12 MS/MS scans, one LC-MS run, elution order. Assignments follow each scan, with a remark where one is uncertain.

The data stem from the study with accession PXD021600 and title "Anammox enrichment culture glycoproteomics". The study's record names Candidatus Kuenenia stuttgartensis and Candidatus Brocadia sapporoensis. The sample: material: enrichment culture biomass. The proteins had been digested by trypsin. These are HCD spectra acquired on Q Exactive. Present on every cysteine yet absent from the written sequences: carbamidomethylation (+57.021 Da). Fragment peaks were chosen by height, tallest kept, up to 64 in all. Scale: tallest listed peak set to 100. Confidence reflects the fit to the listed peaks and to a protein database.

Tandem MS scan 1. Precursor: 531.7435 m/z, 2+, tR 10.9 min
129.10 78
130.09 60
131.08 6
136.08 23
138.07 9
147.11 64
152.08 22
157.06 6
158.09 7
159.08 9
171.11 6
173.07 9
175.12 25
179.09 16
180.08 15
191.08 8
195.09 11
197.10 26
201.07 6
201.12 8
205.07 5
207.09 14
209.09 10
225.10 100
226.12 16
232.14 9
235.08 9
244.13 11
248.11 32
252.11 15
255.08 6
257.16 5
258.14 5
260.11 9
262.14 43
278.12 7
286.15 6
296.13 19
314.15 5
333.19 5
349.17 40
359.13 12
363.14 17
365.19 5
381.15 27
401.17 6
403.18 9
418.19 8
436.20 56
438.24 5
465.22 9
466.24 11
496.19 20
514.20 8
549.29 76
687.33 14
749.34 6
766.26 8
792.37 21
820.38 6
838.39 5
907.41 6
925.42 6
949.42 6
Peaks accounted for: 147.11 y1, 262.14 y2, 349.17 y3, 436.20 y4, 549.29 y5, 838.39 y7, 925.42 y8, 225.10 b2, 296.13 b3, 514.20 b4, 314.15 b5^2, 129.10 y1-H2O, 130.09 y1-NH3, 244.13 y2-H2O, 418.19 y4-H2O, 749.34 y6-H2O, 820.38 y7-H2O, 907.41 y8-H2O, 207.09 b2-H2O, 278.12 b3-H2O, 496.19 b4-H2O, 197.10 a2, 131.08 int SA-CO, 159.08 int SA, 201.12 int IS, 403.18 int ISSD
Sequence: HSAW(+31.99)ISSDK
Chance of being right: 0.90
Mass error: -5.0 ppm; Species: Kuenenia stuttgartiensis; Order not fixed by the main ion series: none

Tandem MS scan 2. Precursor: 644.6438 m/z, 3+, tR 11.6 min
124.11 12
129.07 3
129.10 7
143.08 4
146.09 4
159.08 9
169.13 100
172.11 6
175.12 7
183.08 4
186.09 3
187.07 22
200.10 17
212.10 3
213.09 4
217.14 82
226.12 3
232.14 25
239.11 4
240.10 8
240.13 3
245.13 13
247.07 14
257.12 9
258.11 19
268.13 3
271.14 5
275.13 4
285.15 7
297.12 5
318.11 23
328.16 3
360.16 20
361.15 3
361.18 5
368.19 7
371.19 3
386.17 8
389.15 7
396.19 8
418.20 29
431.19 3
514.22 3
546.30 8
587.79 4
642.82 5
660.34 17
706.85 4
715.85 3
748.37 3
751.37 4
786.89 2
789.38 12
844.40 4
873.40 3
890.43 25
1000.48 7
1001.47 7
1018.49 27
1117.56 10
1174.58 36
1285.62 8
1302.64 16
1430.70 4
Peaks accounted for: 175.12 y1, 232.14 y2, 361.18 y3, 418.20 y4, 546.30 y5, 660.34 y6, 789.38 y7, 890.43 y8, 1018.49 y9, 1117.56 y10, 1174.58 y11, 587.79 y11^2, 1302.64 y12, 1430.70 y13, 715.85 y13^2, 751.37 y14^2, 786.89 y15^2, 844.40 y16^2, 245.13 b2, 360.16 b3, 431.19 b4, 873.40 y8-NH3, 1000.48 y9-H2O, 1001.47 y9-NH3, 1285.62 y12-NH3, 642.82 y12-H2O^2, 706.85 y13-H2O^2, 217.14 a2, 143.08 int AA, 159.08 int DA-CO, 186.09 int QG, 187.07 int DA, 200.10 int AQ, 247.07 int MD, 257.12 int QQ, 258.11 int DAA, 271.14 int AAQ, 285.15 int QGV, 318.11 int MDA, 328.16 int AQQ, 386.17 int DAAQ, 389.15 int MDAA
Sequence: IMDAAQQGVQTENKGEGR
Chance of being right: 0.99
Mass error: -3.7 ppm; Termini: one end was not made by the enzyme; Order not fixed by the main ion series: I1-M2

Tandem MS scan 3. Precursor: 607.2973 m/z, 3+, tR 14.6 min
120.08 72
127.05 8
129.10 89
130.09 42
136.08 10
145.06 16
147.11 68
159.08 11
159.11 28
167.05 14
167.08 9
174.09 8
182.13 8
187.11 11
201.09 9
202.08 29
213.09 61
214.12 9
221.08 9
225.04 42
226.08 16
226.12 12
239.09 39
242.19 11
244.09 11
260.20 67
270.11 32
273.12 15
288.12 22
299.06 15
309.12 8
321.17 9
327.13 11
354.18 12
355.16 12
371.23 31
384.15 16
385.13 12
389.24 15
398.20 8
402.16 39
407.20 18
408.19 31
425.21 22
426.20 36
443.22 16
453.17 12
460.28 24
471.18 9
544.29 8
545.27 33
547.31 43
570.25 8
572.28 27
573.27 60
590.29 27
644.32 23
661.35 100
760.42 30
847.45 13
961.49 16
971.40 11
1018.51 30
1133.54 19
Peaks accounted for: 147.11 y1, 260.20 y2, 389.24 y3, 460.28 y4, 547.31 y5, 661.35 y6, 760.42 y7, 847.45 y8, 961.49 y10, 1018.51 y11, 1133.54 y12, 244.09 b2, 443.22 b4, 590.29 b5, 129.10 y1-H2O, 130.09 y1-NH3, 242.19 y2-H2O, 371.23 y3-H2O, 644.32 y6-NH3, 226.08 b2-H2O, 354.18 b3-H2O, 355.16 b3-NH3, 425.21 b4-H2O, 426.20 b4-NH3, 572.28 b5-H2O, 573.27 b5-NH3, 127.05 int GS-H2O, 145.06 int GS, 159.08 int SA, 159.11 int SV-CO, 174.09 int NS-CO, 187.11 int SV, 201.09 int AE, 202.08 int NS, 213.09 int PN(+0.98), 214.12 int VN, 270.11 int PN(+0.98)G, 273.12 int NSA, 288.12 int SAE, 327.13 int PN(+0.98)GG, 384.15 int PN(+0.98)GGG, 402.16 int NSAE, 471.18 int PN(+0.98)GGGS, 120.08 Imm-F
Sequence: QDKAFPN(+0.98)GGGSVNSAEIK
Chance of being right: 0.90
Mass error: -2.6 ppm; Order not fixed by the main ion series: Q1-D2, K3-A4

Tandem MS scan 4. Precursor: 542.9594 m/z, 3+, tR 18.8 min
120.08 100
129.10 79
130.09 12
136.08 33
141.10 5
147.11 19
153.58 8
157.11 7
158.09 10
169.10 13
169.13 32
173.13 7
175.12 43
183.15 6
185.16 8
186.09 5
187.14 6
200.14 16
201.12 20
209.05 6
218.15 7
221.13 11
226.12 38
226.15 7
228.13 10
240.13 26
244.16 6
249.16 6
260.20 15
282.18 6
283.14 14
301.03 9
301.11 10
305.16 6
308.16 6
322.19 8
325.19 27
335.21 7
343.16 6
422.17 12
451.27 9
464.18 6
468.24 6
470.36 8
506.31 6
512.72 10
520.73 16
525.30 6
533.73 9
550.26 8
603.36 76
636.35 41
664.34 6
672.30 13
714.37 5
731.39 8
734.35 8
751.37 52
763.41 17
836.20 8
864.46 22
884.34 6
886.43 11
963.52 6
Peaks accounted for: 175.12 y1, 451.27 y3, 636.35 y5, 751.37 y6, 864.46 y7, 963.52 y8, 664.34 b5, 763.41 b6, 157.11 y1-H2O, 158.09 y1-NH3, 734.35 y6-NH3, 283.14 a2, 301.11 int N(+0.98)GQ, 325.19 int PQV, 464.18 int N(+0.98)GQY, 120.08 Imm-F, 136.08 Imm-Y
Sequence: FYKPQVIN(+0.98)GQYIR
Chance of being right: 0.99
Mass error: -0.1 ppm; Species: Kuenenia stuttgartiensis; Order not fixed by the main ion series: F1-Q5, G9-Q10, Y11-I12

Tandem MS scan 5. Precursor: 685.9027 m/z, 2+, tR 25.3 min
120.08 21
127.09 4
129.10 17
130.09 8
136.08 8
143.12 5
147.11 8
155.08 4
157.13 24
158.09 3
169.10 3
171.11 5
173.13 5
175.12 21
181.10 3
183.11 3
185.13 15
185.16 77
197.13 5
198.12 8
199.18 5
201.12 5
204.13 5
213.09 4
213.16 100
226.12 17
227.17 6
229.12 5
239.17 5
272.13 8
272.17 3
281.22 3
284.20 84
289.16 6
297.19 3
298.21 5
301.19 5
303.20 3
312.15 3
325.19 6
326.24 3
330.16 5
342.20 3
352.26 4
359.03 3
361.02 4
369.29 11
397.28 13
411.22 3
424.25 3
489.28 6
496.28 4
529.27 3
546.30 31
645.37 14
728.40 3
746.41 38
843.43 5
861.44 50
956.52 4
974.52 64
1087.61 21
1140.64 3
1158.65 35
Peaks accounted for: 175.12 y1, 289.16 y2, 489.28 y4, 546.30 y5, 645.37 y6, 746.41 y7, 861.44 y8, 974.52 y9, 1087.61 y10, 1158.65 y11, 213.16 b2, 284.20 b3, 397.28 b4, 158.09 y1-NH3, 272.13 y2-NH3, 529.27 y5-NH3, 728.40 y7-H2O, 843.43 y8-H2O, 956.52 y9-H2O, 1140.64 y11-H2O, 185.16 a2, 369.29 a4, 143.12 int VA-CO, 157.13 int AI-CO, 171.11 int VA, 173.13 int TV-CO, 183.11 int TV-H2O, 185.13 int AI, 199.18 int IL-CO, 201.12 int TV, 227.17 int IL, 229.12 int LD, 298.21 int AIL, 312.15 int LDT-H2O, 330.16 int LDT, 342.20 int ILD
Sequence: LVAILDTVGSINR
Chance of being right: 0.99
Mass error: -1.5 ppm; Termini: one end was not made by the enzyme; Order not fixed by the main ion series: L1-V2, S10-I11

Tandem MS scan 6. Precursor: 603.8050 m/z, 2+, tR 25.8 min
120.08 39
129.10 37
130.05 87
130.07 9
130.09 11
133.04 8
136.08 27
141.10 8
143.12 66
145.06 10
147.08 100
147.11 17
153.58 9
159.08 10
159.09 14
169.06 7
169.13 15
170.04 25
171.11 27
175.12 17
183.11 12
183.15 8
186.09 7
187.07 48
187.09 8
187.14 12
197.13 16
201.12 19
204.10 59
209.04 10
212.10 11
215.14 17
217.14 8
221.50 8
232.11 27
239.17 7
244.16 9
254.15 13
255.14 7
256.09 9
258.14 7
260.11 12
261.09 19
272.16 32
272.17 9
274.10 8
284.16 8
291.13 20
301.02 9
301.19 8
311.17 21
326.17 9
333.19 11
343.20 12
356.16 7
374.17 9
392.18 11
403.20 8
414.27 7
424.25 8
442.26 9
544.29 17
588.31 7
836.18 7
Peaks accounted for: 147.08 y1, 204.10 y2, 291.13 y3, 392.18 y4, 171.11 b2, 272.16 b3, 442.26 b5, 130.05 y1-NH3, 186.09 y2-H2O, 187.07 y2-NH3, 274.10 y3-NH3, 254.15 b3-H2O, 311.17 b4-H2O, 424.25 b5-H2O, 143.12 a2, 244.16 a3, 414.27 a5, 145.06 int SG, 159.08 int TG, 183.11 int VT-H2O, 187.14 int LT-CO, 197.13 int LT-H2O, 201.12 int VT, 215.14 int LT, 258.14 int VTG, 261.09 int ME, 374.17 int LME, 403.20 int TGLM
Sequence: AVTGLMELTSGQ
Chance of being right: 0.99
Mass error: -0.6 ppm; Species: Kuenenia stuttgartiensis; Termini: one end was not made by the enzyme; Order not fixed by the main ion series: A1-V2, G4-L5, M6-L8

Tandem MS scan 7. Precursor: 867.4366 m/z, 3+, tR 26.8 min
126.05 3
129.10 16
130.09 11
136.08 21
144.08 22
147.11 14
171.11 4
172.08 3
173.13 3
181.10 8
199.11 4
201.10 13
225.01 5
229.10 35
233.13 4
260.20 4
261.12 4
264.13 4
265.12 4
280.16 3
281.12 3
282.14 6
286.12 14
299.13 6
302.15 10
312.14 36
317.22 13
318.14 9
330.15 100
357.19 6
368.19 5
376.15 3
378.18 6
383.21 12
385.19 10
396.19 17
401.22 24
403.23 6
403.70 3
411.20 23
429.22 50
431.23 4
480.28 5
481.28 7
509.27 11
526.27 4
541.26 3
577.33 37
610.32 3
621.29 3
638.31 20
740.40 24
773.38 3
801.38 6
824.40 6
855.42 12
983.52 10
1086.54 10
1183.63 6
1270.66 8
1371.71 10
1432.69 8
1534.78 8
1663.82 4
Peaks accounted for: 147.11 y1, 260.20 y2, 317.22 y3, 480.28 y4, 577.33 y5, 740.40 y6, 855.42 y7, 983.52 y8, 1183.63 y10, 1270.66 y11, 1371.71 y12, 1534.78 y13, 1663.82 y14, 824.40 b8, 129.10 y1-H2O, 130.09 y1-NH3, 403.70 b8-H2O^2, 318.14 int PYG, 376.15 int DYP, 431.23 int PYGI, 136.08 Imm-Y
Sequence: M(+15.99)GTVPPKN(-17.03)LEYTSSLKDYPYGIK
Chance of being right: 0.60

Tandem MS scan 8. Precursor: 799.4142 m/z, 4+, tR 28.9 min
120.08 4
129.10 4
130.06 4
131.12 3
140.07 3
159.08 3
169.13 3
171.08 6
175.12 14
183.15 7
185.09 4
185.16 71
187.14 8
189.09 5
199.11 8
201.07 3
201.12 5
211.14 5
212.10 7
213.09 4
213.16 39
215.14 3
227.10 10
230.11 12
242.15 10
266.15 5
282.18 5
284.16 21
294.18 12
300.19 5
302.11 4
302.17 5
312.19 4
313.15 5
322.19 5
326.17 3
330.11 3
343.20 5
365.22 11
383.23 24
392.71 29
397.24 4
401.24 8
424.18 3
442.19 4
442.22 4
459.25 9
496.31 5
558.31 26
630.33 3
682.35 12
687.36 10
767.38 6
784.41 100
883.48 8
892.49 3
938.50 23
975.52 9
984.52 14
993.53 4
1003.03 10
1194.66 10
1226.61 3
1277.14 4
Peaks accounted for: 175.12 y1, 322.19 y2, 459.25 y3, 558.31 y4, 687.36 y5, 784.41 y6, 392.71 y6^2, 883.48 y7, 984.52 y8, 1194.66 y10, 938.50 y16^2, 1003.03 y17^2, 1226.61 y21^2, 1277.14 y22^2, 213.16 b2, 300.19 b3, 401.24 b4, 442.22 y3-NH3, 767.38 y6-NH3, 282.18 b3-H2O, 383.23 b4-H2O, 496.31 b5-H2O, 185.16 a2, 159.08 int TG, 171.08 int ST-H2O, 183.15 int PL-CO, 187.14 int TI-CO, 189.09 int ST, 199.11 int EP-CO, 201.12 int IS, 211.14 int PL, 212.10 int QT-H2O, 215.14 int TI, 227.10 int EP, 230.11 int QT, 242.15 int IQ, 284.16 int IST-H2O, 294.18 int PLT-H2O, 302.17 int IST, 312.19 int PLT, 326.17 int VPE, 343.20 int TIQ, 682.35 int PLGREE, 120.08 Imm-F
Sequence: VISTIQTGATW(+31.99)EPLGREEPLTVPEVHFR
Chance of being right: 0.85
Mass error: -4.1 ppm; Order not fixed by the main ion series: V1-I2, I5-Q6, G8-W11, P13-E18, P19-L20

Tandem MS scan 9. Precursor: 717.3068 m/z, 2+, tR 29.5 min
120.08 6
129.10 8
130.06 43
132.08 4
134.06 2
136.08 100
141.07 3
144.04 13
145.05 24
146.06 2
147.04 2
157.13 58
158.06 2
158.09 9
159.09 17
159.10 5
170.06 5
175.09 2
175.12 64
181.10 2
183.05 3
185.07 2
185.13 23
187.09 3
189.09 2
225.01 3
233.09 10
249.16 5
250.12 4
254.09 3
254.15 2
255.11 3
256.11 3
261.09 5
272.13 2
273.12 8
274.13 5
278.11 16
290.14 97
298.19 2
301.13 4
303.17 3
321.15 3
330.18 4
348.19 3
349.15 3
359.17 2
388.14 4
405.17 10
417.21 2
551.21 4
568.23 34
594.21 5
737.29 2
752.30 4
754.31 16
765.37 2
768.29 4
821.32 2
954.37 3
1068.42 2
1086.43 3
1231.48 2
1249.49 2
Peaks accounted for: 175.12 y1, 290.14 y2, 405.17 y3, 568.23 y4, 754.31 y5, 1086.43 y7, 1249.49 y8, 185.13 b2, 348.19 b3, 158.09 y1-NH3, 272.13 y2-H2O, 273.12 y2-NH3, 388.14 y3-NH3, 551.21 y4-NH3, 737.29 y5-NH3, 954.37 y6-H2O, 1068.42 y7-H2O, 1231.48 y8-H2O, 330.18 b3-H2O, 157.13 a2, 250.12 int YN-CO, 278.11 int YN, 136.08 Imm-Y, 159.09 Imm-W
Sequence: ALYNW(+31.99)WYDDR
Chance of being right: 0.90
Mass error: -4.0 ppm; Order not fixed by the main ion series: A1-L2, N4-W5

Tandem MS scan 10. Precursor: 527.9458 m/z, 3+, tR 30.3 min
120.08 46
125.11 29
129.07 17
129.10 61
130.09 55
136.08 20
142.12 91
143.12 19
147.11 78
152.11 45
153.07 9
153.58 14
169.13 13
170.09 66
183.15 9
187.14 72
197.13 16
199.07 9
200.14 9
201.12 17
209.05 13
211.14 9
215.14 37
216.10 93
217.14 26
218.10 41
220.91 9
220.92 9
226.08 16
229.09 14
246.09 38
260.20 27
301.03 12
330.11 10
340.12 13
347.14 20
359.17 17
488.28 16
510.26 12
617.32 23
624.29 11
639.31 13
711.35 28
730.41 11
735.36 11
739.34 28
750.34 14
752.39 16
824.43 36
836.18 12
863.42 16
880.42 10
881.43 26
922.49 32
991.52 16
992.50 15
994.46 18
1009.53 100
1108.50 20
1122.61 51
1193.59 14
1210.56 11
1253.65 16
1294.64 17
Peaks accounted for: 147.11 y1, 260.20 y2, 488.28 y4, 639.31 y5, 752.39 y6, 922.49 y8, 1009.53 y9, 1122.61 y10, 1253.65 y11, 215.14 b2, 129.10 y1-H2O, 130.09 y1-NH3, 735.36 y6-NH3, 991.52 y9-H2O, 992.50 y9-NH3, 197.13 b2-H2O, 187.14 a2, 347.14 int TNM, 359.17 int NML
Sequence: LTNMLSGILENNLK and a sodium ion in place of a proton (+21.982 Da), position not fixed by the fragments
Chance of being right: 0.90

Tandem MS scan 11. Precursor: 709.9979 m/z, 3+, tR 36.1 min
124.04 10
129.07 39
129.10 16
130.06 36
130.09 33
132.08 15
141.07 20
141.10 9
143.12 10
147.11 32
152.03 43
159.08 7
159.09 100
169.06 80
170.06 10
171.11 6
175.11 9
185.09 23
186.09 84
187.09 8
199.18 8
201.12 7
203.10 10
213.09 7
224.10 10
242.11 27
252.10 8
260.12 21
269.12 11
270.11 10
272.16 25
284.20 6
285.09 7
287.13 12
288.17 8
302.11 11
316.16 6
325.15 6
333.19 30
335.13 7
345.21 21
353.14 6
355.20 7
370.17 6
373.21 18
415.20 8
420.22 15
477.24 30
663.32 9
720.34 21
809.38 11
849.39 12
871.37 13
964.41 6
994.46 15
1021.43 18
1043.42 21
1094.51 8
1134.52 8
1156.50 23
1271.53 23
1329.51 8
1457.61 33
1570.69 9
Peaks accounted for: -
Sequence: no reliable match

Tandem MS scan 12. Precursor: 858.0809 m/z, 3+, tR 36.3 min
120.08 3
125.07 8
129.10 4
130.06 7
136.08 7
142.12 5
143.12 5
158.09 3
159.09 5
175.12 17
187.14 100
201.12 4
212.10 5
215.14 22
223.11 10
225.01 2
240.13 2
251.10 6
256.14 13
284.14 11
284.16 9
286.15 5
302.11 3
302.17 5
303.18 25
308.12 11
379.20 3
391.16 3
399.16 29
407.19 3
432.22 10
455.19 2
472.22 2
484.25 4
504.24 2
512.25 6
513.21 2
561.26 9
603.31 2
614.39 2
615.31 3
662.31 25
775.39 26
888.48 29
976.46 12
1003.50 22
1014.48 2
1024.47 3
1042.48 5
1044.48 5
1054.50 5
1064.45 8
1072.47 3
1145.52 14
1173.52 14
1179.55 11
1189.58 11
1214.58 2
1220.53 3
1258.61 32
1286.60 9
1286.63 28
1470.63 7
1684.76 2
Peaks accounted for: -
Sequence: no confident match